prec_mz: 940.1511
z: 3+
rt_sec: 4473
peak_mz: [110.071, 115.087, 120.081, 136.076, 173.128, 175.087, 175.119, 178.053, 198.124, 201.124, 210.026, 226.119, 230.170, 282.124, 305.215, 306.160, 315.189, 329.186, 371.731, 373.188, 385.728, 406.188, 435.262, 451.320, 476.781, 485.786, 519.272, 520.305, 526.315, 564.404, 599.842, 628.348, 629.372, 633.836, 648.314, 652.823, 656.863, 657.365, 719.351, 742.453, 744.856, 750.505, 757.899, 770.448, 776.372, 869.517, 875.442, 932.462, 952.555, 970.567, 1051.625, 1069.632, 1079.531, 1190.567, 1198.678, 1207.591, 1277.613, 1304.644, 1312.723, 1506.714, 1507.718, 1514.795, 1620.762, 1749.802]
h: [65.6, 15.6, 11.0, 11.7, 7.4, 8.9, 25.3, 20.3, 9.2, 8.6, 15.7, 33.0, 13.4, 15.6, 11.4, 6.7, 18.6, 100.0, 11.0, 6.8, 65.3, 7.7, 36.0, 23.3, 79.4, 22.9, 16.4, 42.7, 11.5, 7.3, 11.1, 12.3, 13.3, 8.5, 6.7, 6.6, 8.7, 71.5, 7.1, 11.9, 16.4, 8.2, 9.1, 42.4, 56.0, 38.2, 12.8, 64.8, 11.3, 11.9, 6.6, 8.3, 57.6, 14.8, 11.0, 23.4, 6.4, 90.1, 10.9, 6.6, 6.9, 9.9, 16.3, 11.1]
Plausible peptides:
1. [+304.2071]-TNHLVTVEGGW[+15.9949]PQFGVGAEIC[+57.0215]AR (0.90)
Modified residues: a TMTpro tag on the N-terminus, oxidation on W11 and carbamidomethylation on C21 | Elemental formula: C118[13C]7H193N33[15N]2O37S | Calculated monoisotopic mass: 2817.4193 Da | Intensity explained: 87% | Backbone bonds with an ion: 20 of 22 | Protein's organism: Mus musculus | Residues whose order the peaks leave open: T1-N2, C21-A22
What each peak is: y1+ 175.119, y3+ 406.188, y4+ 519.272, y5+ 648.314, y6+ 719.351, y7+ 776.372, y8+ 875.442, y9+ 932.462, y10+ 1079.531, y11+ 1207.591, y12+ 1304.644, y12++ 652.823, y13+ 1506.714, y15+ 1620.762, y16+ 1749.802, b2+ 520.305, b3+ 657.365, b3++ 329.186, b4+ 770.448, b4++ 385.728, b5+ 869.517, b5++ 435.262, b6+ 970.567, b6++ 485.786, b7+ 1069.632, b8+ 1198.678, b8++ 599.842, b9++ 628.348, b10+ 1312.723, b10++ 656.863, b11+ 1514.795, b11++ 757.899, y11-NH3+ 1190.567, y13-H2O++ 744.856, b6-H2O+ 952.555, b6-H2O++ 476.781, b7-H2O+ 1051.625, b7-H2O++ 526.315, a3+ 629.372, a4+ 742.453, int. VT-CO 173.128, int. PQ-CO 198.124, int. VT 201.124, int. PQ 226.119, int. PQF 373.188, Imm-H 110.071, Imm-F 120.081, whole tag 305.215, y13+ M+1 1507.718

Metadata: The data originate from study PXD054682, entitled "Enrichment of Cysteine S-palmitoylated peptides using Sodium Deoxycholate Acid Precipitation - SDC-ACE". Species listed for the study: Acyrthosiphon pisum and Mus musculus. Recorded for this sample: material: tissue membrane protein fraction (pooled TMT mix of six tissues); tmt channels: kidney, heart, brain, liver, brown adipose tissue, white adipose tissue (2 replicates each), tissue mixture; extract: SDC-ACE enriched de-palmitoylated peptides; method: TMTpro labelling, high pH RP fractionation, Orbitrap Exploris 480, HCD; fraction: high pH fraction 05. Cleaved with trypsin. Fragmentation mode: HCD.